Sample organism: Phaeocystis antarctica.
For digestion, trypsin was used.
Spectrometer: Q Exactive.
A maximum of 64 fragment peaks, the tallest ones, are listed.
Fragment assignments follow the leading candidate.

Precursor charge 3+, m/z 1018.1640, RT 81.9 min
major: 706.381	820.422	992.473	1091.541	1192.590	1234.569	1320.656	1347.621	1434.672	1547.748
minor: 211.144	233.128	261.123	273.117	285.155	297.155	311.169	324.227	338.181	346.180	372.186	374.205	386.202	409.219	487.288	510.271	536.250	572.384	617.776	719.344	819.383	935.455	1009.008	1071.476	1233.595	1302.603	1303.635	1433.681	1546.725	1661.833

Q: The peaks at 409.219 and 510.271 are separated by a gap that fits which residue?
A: The match is threonine (T): gap 101.052, residue mass 101.048.

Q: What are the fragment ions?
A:
273.117: int. GGSA
285.155: b3
297.155: int. PAQ
311.169: int. NPV
338.181: y2
372.186: b4
386.202: int. QTVG
409.219: y3
510.271: y4
706.381: y6
820.422: y7
935.455: y8
992.473: y9
1071.476: b11
1091.541: y10
1192.590: y11
1234.569: b12
1303.635: y12-17
1320.656: y12
1347.621: b13

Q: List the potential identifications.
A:
1) NGISPAQNM(ox)AAYLGGSAIQTVGDNPVTAYR - 99%

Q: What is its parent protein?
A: Uncharacterized protein (PANT1444_LOCUS8833, A0A7S0EL28), residues 30 to 59.

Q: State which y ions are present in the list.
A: y2, y3, y4, y6, y7, y8, y9, y10, y11 and y12.